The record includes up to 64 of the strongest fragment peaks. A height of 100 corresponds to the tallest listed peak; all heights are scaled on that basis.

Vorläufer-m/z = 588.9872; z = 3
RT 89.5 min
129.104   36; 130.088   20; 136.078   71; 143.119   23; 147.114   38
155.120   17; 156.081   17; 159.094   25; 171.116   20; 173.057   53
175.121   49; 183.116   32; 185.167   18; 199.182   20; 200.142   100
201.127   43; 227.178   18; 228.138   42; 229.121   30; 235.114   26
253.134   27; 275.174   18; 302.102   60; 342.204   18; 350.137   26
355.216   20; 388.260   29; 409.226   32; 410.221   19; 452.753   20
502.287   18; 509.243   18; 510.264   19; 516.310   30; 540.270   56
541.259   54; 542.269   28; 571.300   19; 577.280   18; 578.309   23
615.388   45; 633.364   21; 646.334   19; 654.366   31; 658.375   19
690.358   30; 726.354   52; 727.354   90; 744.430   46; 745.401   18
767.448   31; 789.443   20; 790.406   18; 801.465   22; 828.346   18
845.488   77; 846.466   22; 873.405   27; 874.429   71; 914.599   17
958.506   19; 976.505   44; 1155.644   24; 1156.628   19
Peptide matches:
  NLYEGLVMTEVQIQK (0.99)
Modifications: none
Molecular formula: C78H129N19O25S
Calculated monoisotopic mass: 1763.9128 Da
Error: +15.3 ppm
Source protein: GrpE protein homolog 1, mitochondrial (GRPEL1, Q9HAV7)
Residues: 139-153
Observed mass: 1763.940 Da
Order not shown by the fragments: N1-L2, Y3-L6
Fragment ions:
129.104   36 y1-18; 130.088   20 y1-17; 136.078   71 immonium Y; 143.119   23 none; 147.114   38 y1
155.120   17 none; 156.081   17 none; 159.094   25 none; 171.116   20 none; 173.057   53 none
175.121   49 none; 183.116   32 none; 185.167   18 none; 199.182   20 none; 200.142   100 a2
201.127   43 none; 227.178   18 none; 228.138   42 b2; 229.121   30 none; 235.114   26 none
253.134   27 none; 275.174   18 y2; 302.102   60 none; 342.204   18 none; 350.137   26 int. YEG
355.216   20 none; 388.260   29 y3; 409.226   32 none; 410.221   19 none; 452.753   20 none
502.287   18 none; 509.243   18 none; 510.264   19 none; 516.310   30 y4; 540.270   56 none
541.259   54 none; 542.269   28 none; 571.300   19 none; 577.280   18 none; 578.309   23 none
615.388   45 y5; 633.364   21 none; 646.334   19 none; 654.366   31 none; 658.375   19 none
690.358   30 b6; 726.354   52 none; 727.354   90 none; 744.430   46 y6; 745.401   18 none
767.448   31 none; 789.443   20 none; 790.406   18 none; 801.465   22 none; 828.346   18 none
845.488   77 y7; 846.466   22 none; 873.405   27 none; 874.429   71 none; 914.599   17 none
958.506   19 y8-18; 976.505   44 y8; 1155.644   24 none; 1156.628   19 none

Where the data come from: Organism: Homo sapiens. Sample details: strain: HK-2; material: cells. The proteins underwent trypsin digestion. These are HCD spectra acquired on Q Exactive.